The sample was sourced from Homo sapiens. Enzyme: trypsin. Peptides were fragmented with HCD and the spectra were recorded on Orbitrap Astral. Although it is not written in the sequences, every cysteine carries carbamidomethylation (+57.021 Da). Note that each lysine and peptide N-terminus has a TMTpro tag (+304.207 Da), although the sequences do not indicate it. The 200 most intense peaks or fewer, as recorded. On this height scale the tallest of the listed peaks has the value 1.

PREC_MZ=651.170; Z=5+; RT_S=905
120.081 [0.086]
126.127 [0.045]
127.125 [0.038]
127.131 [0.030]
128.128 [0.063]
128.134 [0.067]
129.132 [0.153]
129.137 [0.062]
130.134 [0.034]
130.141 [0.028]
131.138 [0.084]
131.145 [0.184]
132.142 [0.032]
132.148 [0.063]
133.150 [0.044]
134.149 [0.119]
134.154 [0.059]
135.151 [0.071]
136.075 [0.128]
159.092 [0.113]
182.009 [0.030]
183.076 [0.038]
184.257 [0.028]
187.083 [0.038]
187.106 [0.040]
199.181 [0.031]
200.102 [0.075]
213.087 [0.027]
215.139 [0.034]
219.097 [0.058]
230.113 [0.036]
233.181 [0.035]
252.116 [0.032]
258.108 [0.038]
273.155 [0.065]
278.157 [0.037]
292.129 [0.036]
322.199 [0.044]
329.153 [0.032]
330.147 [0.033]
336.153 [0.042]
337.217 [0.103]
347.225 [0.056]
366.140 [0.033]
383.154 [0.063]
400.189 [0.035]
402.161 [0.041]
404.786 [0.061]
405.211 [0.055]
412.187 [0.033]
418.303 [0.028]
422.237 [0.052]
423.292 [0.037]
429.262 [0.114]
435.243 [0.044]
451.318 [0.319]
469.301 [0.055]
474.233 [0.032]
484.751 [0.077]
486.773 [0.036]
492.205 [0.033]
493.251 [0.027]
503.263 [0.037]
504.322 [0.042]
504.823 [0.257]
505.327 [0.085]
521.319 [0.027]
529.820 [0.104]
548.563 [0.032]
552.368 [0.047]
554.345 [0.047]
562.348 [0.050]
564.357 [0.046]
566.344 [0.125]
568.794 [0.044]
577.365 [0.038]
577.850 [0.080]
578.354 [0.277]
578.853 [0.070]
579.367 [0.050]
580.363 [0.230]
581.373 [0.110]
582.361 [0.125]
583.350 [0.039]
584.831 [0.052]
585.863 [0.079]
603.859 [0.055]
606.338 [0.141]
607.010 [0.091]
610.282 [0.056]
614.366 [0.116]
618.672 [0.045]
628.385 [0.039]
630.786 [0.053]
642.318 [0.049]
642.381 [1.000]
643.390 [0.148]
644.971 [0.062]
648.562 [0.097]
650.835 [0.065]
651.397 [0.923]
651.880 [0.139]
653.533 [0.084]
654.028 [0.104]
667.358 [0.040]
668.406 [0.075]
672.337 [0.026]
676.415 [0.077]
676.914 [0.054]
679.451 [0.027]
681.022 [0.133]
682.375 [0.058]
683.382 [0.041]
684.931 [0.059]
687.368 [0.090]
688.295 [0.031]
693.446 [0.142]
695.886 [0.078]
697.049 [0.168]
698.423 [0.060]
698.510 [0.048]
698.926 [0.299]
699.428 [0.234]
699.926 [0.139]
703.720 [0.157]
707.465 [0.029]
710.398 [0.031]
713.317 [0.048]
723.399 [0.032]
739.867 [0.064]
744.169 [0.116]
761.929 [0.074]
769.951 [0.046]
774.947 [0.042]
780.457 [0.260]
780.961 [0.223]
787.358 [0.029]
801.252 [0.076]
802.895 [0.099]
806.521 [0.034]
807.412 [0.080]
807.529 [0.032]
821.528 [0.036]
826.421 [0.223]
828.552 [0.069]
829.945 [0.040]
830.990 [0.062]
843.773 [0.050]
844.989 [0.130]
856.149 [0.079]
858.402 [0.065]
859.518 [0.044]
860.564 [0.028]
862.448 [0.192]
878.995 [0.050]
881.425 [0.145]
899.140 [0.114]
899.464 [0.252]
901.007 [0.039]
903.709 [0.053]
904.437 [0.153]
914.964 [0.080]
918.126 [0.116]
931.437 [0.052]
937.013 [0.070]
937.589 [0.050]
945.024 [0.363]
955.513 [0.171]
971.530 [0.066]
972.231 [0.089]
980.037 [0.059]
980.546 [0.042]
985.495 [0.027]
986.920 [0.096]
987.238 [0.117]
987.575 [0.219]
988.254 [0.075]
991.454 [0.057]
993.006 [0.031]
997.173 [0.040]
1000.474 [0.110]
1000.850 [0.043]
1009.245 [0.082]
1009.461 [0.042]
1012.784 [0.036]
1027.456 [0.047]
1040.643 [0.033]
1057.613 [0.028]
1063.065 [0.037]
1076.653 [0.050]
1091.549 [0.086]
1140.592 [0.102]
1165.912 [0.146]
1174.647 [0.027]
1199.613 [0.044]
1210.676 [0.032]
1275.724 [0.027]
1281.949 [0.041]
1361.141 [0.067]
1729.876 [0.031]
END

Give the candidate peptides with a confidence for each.
  KAEAFQLYQEAAQLDMLLEK, 99%

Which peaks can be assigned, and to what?
y1 451.318, y2 580.363, y3 693.446, y3^2 347.225, y4 806.521, y7^2 583.350, b3 937.589, b3^2 469.301, b4^2 504.823, b5^2 578.354, b6^2 642.381, b7^2 698.926, b8^2 780.457, b12^2 980.037, y2-H2O 562.348, y3-NH3 676.415, y8-H2O 1275.724, b12-NH3^2 971.530, internal QLY 405.211, internal YQEA 492.205, imm. F 120.081, imm. Y 136.075, reporter ion 126.127, reporter ion 127.125, reporter ion 127.131, reporter ion 128.128, reporter ion 128.134, reporter ion 129.132, reporter ion 129.137, reporter ion 130.134, reporter ion 130.141, reporter ion 131.138, reporter ion 131.145, reporter ion 132.142, reporter ion 132.148, reporter ion 133.150, reporter ion 134.149, reporter ion 134.154, reporter ion 135.151, b4^2+i 505.327, b5^2+i 578.853, b7^2+i 699.428, b7^2+2i 699.926, b8^2+i 780.961, y4+i 807.529, b12^2+i 980.546